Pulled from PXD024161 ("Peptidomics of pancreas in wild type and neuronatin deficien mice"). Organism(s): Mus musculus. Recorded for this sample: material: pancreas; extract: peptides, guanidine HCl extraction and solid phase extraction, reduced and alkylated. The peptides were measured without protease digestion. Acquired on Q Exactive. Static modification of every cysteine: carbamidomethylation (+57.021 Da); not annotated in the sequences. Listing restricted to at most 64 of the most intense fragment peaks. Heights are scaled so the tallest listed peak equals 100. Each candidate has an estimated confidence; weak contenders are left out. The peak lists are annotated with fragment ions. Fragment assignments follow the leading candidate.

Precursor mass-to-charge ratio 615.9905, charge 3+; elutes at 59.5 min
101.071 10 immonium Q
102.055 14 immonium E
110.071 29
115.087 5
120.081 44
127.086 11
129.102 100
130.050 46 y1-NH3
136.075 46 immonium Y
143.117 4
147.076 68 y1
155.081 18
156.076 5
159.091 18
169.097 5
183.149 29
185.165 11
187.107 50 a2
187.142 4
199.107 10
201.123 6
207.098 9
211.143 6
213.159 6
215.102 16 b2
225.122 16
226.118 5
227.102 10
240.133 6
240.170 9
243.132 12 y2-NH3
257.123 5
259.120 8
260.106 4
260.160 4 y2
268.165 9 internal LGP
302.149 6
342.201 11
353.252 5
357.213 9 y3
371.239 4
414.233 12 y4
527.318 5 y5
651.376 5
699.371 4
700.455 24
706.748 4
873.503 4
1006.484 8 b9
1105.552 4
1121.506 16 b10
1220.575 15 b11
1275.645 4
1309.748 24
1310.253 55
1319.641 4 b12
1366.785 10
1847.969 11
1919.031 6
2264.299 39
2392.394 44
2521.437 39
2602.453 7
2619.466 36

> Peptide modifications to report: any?
No reportable modification.

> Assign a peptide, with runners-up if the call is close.
DVGSYQEKVDVVLGPIQ, probability 0.99

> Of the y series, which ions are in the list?
y1, y2, y3, y4 and y5.